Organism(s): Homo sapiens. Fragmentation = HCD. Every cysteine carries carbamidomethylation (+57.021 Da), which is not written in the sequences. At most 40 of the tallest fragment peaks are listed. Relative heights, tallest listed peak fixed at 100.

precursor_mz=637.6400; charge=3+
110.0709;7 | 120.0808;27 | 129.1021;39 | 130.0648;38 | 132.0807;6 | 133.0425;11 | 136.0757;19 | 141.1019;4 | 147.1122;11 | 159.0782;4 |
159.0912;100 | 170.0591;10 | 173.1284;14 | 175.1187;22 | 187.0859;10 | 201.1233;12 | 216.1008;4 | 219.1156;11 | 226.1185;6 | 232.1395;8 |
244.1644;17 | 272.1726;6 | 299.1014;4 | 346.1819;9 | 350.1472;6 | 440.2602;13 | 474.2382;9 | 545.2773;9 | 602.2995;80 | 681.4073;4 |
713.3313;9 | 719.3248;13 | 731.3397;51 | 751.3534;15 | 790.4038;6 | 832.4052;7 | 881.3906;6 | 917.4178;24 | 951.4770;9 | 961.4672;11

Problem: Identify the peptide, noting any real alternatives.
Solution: [Carbamyl]-SIKYWCLWEGAQNGR
ID confidence: 0.99
Alternatives: nothing close

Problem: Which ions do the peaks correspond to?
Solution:
133.0425  Imm-C(cam)
136.0757  Imm-Y
159.0912  Imm-W
175.1187  y1+
226.1185  b2-H2O+
232.1395  y2+
346.1819  y3+
350.1472  internal YW
474.2382  y4+
545.2773  y5+
602.2995  y6+
713.3313  y7-H2O+
719.3248  b11++
731.3397  y7+
881.3906  b6+
917.4178  y8+

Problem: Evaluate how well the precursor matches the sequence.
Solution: The calculated m/z is 637.6371, so the error is +4.6 ppm.

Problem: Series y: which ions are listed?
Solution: y1, y2, y3, y4, y5, y6, y7 and y8.